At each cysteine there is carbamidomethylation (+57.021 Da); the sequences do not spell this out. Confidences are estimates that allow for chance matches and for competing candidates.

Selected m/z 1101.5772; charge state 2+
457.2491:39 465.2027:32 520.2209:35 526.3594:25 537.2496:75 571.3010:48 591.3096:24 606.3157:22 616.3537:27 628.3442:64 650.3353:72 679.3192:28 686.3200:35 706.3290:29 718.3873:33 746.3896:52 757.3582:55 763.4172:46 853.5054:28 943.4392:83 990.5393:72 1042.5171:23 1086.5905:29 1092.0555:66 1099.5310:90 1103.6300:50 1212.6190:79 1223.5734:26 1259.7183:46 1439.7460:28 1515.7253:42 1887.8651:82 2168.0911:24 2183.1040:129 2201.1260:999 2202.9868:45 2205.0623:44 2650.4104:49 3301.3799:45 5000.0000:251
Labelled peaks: y4 457.2491, y5 571.3010, y6 686.3200, y7 757.3582, y8 943.4392, y9 1042.5171, y10 1099.5310, y11 1212.6190, y13 1439.7460, b5 537.2496, b6 650.3353, b7 763.4172, b9 990.5393, b10 1103.6300, b12 1259.7183, b5-NH3 520.2209, b7-NH3 746.3896, b10-NH3 1086.5905
Proposed sequence: FAGNFLINLLGVWADNGPQR 50%; or FAGNFIINLLGVWADNGPQR 50%
I/L variants: identical fragment masses.
Precursor neutral mass: 2201.140 Da

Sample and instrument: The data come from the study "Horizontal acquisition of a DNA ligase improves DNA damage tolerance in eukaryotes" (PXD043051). Biological source: Adineta vaga. Recorded for this sample: material: whole animal soluble protein extract. The protease here was trypsin. The instrument was timsTOF Pro.